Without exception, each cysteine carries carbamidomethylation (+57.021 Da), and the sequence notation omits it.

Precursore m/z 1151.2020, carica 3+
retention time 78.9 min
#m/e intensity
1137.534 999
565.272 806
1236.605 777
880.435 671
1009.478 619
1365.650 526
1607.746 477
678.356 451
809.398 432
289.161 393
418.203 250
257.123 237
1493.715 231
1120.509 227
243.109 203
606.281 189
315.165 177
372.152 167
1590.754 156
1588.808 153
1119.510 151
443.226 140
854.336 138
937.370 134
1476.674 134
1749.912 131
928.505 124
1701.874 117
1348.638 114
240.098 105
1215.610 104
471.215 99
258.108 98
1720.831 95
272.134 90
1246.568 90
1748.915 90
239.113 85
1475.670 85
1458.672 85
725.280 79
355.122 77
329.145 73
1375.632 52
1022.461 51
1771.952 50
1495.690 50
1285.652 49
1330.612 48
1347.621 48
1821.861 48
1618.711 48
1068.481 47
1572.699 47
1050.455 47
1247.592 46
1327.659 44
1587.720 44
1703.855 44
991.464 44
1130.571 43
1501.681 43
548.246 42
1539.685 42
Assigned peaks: 289.161 is y2; 418.203 is y3; 565.272 is y4; 678.356 is y5; 809.398 is y6; 880.435 is y7; 1009.478 is y8; 1137.534 is y9; 1236.605 is y10; 1365.650 is y11; 1493.715 is y12; 1607.746 is y13; 1720.831 is y14; 1821.861 is y15; 315.165 is b3; 443.226 is b4; 606.281 is b5; 1501.681 is b12; 272.134 is y2-NH3; 548.246 is y4-NH3; 991.464 is y8-H2O; 1119.510 is y9-H2O; 1120.509 is y9-NH3; 1347.621 is y11-H2O; 1476.674 is y12-NH3; 240.098 is int QE-H2O; 243.109 is int NQ; 257.123 is int QQ; 258.108 is int QE; 329.145 is int QEA; 372.152 is int NQE
Peptide call: SVQQYK[Carbamyl]PHM[Oxidation]DDLETINQEVQEAMIFENR
Posterior probability: 0.85
Other contenders: something else (confidence 0.15)
PTMs: carbamylation on K6 and oxidation on M9; Molecular formula: C146H227N41O52S2; Monoisotopic mass: 3450.5820 Da; Precursor error: +0.6 ppm; Matched intensity: 77%; Bond coverage: 18 of 27; Protein match: F-actin cross-linking protein (DPMN_090261, A0A9D4KXE1); Protein positions: 675-702; Species: Dreissena polymorpha; Measured neutral mass: 3450.584 Da

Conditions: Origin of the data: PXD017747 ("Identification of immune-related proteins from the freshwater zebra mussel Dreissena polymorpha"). Taxon: Dreissena polymorpha. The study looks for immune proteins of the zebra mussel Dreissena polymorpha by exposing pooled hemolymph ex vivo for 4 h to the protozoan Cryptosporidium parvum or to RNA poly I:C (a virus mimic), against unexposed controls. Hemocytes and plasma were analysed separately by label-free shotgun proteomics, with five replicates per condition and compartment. Protein digestion was performed with trypsin. The experiment used Q Exactive HF as its mass spectrometer.